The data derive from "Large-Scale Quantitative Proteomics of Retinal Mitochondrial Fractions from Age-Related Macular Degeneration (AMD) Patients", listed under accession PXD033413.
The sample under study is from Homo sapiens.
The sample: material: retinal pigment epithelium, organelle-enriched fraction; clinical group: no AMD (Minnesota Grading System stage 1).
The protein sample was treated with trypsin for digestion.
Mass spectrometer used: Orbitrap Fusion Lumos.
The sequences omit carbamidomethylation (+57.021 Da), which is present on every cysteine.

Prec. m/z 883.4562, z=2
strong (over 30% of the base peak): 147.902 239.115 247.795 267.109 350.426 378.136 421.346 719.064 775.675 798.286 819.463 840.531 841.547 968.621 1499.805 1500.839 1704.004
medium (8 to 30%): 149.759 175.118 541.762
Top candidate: HEEAESDKPVVIGSIR (90%)
Mods: none; Calculated mass: 1764.9006 Da; Matched intensity: 51%; Cleavages seen: 4 of 15; Source protein: Beta/gamma crystallin domain-containing protein 1 (CRYBG1, Q9Y4K1); Taxon: Homo sapiens; Observed mass: 1764.898 Da
What each peak is:
mz,ion
175.118,y1 +R
840.531,y8
968.621,y9 +K
1499.805,y14
267.109,b2 +HE
798.286,b7
378.136,b3-H2O
239.115,a2